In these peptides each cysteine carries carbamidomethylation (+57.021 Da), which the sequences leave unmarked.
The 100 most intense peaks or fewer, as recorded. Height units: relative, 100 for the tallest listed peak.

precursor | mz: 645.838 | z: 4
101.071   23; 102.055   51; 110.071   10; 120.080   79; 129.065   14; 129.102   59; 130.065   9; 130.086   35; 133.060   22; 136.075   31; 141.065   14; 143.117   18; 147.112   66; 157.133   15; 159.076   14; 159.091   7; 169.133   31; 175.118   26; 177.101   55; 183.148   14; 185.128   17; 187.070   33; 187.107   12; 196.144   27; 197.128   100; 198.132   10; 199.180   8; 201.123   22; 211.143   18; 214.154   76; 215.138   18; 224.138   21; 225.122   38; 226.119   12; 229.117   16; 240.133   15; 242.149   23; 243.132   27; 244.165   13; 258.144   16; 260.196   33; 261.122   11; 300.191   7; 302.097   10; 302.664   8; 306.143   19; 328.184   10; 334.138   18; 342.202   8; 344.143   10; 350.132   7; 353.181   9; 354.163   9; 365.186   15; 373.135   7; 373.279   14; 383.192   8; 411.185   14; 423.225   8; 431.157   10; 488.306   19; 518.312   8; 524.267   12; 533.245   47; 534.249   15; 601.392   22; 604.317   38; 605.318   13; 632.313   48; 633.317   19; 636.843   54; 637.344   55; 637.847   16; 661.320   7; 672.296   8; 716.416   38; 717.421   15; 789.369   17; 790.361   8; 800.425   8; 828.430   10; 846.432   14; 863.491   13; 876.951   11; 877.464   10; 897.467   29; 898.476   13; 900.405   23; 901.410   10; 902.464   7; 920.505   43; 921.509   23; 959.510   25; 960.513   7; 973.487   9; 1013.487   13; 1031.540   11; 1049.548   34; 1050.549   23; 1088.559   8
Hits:
#1 DRFNVPVADADIEKLPYITFEK, 0.99
PTMs: none | Chemical formula: C119H182N28O36 | Intensity explained: 33% | Bonds covered: 10 of 21 | Precursor neutral mass: 2579.323 Da | Order not shown by the fragments: D1-N4, A8-L15, F20-E21
Fragment assignments: 147.112 (y1), 423.225 (y3), 524.267 (y4), 637.344 (y5), 800.425 (y6), 897.467 (y7), 876.951 (y15(2+)), 533.245 (b4), 632.313 (b5), 365.186 (b6(2+)), 828.430 (b7), 129.102 (y1-H2O), 130.086 (y1-NH3), 258.144 (y2-H2O), 604.317 (a5), 302.097 (int. DAD), 373.135 (int. ADAD), 383.192 (int. PVAD), 102.055 (E immonium), 120.080 (F immonium), 136.075 (Y immonium), 534.249 (b4+i), 605.318 (a5+i), 633.317 (b5+i), 898.476 (y7+i)

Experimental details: Protease for the digest: trypsin. For these measurements the instrument was Q Exactive HF and fragmentation was done by HCD.